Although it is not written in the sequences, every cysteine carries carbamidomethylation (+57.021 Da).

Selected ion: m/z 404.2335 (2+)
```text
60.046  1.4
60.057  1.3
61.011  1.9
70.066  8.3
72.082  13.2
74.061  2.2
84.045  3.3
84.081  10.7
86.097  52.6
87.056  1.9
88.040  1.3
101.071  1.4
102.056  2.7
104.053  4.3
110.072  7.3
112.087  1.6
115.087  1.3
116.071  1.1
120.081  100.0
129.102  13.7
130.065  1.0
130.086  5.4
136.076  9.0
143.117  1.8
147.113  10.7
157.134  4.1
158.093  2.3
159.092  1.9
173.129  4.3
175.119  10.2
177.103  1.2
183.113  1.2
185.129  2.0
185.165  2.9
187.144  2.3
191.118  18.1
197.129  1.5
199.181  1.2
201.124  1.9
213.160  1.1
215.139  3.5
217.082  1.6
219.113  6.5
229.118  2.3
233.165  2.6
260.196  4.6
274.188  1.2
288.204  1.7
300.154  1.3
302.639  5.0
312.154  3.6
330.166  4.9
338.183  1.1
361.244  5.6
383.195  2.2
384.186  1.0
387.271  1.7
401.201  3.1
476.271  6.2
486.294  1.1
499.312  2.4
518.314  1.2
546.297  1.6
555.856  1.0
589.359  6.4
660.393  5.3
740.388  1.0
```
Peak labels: 74.061 -> immonium T | 84.081 -> immonium K-NH3 | 86.097 -> immonium L/I | 88.040 -> immonium D | 120.081 -> immonium F | 129.102 -> y1-H2O | 130.086 -> y1-NH3 | 147.113 -> y1 | 157.134 -> AI-CO internal | 185.129 -> AI internal | 187.144 -> TL-CO internal | 191.118 -> a2 | 197.129 -> TL-H2O internal | 201.124 -> ID-CO internal | 215.139 -> TL internal | 217.082 -> DT internal | 219.113 -> b2 | 229.118 -> ID internal | 260.196 -> y2 | 300.154 -> AID internal | 312.154 -> IDT-H2O internal | 330.166 -> IDT internal | 361.244 -> y3 | 401.201 -> AIDT internal | 476.271 -> y4 | 589.359 -> y5 | 660.393 -> y6
Leading candidate: FAIDTLK
How sure: 0.99
PTMs: none
Share of listed intensity explained: 71%
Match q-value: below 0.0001
Source protein: PRKCA-binding protein (A0A068Y3A5)
Residues: 218-224
Order taken from the database: none

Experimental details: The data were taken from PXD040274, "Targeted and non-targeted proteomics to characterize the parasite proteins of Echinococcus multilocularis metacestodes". This sample is of Echinococcus multilocularis origin. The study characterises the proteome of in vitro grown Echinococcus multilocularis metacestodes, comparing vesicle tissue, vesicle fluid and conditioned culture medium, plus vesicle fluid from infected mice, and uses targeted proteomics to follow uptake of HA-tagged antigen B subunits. Experimental condition: material: metacestode vesicle tissue; method: nanoLC C18, Q Exactive, data-dependent label-free. The enzyme used for digestion was trypsin. Fragmentation = HCD.